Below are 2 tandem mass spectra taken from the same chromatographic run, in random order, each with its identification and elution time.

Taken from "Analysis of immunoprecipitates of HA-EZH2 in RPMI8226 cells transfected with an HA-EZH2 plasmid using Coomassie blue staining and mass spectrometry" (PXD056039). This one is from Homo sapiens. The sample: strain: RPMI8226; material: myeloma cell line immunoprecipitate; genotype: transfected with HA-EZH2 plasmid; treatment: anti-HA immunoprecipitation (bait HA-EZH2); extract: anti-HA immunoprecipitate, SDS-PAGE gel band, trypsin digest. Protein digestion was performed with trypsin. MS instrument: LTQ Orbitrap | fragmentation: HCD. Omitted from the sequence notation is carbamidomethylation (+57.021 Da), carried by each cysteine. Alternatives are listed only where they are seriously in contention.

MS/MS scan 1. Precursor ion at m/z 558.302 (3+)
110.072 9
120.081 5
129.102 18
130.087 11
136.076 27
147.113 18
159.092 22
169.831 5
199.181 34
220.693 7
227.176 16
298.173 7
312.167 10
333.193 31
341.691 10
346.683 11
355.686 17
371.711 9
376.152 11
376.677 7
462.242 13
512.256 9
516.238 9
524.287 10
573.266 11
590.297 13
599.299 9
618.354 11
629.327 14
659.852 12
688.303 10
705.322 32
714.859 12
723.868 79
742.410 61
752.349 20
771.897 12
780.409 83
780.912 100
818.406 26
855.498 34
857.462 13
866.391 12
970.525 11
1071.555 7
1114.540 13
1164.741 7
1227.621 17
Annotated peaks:
- y1-H2O, 129.102
- y1-NH3, 130.087
- y1, 147.113
- imm W, 159.092
- a2, 199.181
- b2, 227.176
- y2, 333.193
- b6++, 371.711
- y3, 462.242
- y4-NH3, 573.266
- y4, 590.297
- y5-NH3, 688.303
- y5, 705.322
- y11-H2O++, 714.859
- y11++, 723.868
- b6, 742.410
- y12-NH3++, 771.897
- y12++, 780.409
- y12++ isotope, 780.912
- y6, 818.406
- b7, 855.498
Peptide call: ILERTEILN(deam)QEWK - good, 95%
RT (min): 59.3

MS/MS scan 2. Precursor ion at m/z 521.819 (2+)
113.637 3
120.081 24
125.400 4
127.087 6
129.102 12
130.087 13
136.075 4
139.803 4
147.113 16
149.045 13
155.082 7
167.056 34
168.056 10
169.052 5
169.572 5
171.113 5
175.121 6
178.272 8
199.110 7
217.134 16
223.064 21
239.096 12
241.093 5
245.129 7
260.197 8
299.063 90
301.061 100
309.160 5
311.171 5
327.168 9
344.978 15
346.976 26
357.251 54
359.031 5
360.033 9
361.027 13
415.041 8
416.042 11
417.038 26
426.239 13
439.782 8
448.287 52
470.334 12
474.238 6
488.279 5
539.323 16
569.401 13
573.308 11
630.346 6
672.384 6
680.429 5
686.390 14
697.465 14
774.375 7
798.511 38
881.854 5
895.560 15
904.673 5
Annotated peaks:
- imm F, 120.081
- y1-H2O, 129.102
- y1-NH3, 130.087
- y1, 147.113
- a2, 217.134
- b2, 245.129
- y2, 260.197
- int. PTQ, 327.168
- y3, 357.251
- int. PTQV, 426.239
- y8++, 448.287
- y4, 470.334
- b4, 474.238
- int. PTQVI, 539.323
- y5, 569.401
- b5, 573.308
- y6-NH3, 680.429
- b6, 686.390
- y6, 697.465
- y7, 798.511
- y8, 895.560
Peptide call: FPTQVIPLK - firm, 99%
RT (min): 60.8